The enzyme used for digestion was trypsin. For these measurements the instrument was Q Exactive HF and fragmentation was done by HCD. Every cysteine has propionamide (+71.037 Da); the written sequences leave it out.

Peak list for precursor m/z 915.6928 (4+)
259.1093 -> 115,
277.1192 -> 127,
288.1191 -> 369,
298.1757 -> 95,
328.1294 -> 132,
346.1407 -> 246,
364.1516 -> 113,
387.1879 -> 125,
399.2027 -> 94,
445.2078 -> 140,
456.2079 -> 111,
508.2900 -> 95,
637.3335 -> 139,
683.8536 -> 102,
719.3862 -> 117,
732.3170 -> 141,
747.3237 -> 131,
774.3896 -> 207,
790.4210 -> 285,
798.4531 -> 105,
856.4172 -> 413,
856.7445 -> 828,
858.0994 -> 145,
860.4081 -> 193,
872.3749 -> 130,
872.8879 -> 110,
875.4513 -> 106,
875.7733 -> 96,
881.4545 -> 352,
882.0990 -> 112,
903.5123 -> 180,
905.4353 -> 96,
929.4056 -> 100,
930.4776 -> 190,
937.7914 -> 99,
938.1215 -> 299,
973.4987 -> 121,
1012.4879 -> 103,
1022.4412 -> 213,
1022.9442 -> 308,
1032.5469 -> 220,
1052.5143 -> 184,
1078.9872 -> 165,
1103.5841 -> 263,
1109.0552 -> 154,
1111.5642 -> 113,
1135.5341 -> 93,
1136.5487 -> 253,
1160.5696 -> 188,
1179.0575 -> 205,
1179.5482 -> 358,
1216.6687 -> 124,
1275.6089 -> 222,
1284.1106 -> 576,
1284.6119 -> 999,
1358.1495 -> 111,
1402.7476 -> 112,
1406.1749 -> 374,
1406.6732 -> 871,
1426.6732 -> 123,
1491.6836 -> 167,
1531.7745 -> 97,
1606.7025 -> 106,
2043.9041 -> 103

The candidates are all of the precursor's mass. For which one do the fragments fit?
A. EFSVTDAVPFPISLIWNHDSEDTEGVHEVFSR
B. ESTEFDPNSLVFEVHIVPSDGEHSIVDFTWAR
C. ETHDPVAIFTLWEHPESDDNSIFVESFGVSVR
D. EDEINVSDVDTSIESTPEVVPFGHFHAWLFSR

A, namely EFSVTDAVPFPISLIWNHDSEDTEGVHEVFSR.

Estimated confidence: confident
Explained peaks: 1284.6119 y22 2+ 13C; 1406.6732 y24 2+ 13C; 856.7445 y22 3+ 13C; 1284.1106 y22 2+; 856.4172 y22 3+; 1406.1749 y24 2+; 288.1191 int TDA; 1022.9442 y17 2+ 13C; 938.1215 y24 3+ 13C; 346.1407 b3-H2O; 1275.6089 y11; 1022.4412 y17 2+; 774.3896 y6; 1179.0575 y20 2+; 930.4776 y8; 1160.5696 y10; 1491.6836 y13; 1078.9872 y18 2+; 732.3170 b7-H2O; 445.2078 b4-H2O; 637.3335 y5; 872.3749 y15 2+; 277.1192 b2; 387.1879 int VTDA; 259.1093 b2-H2O; 364.1516 b3; 1606.7025 y14; 2043.9041 y17; 929.4056 y16 2+; 937.7914 y24 3+; 905.4353 y23 3+; 508.2900 y4; 298.1757 int PIS; 1135.5341 y19 2+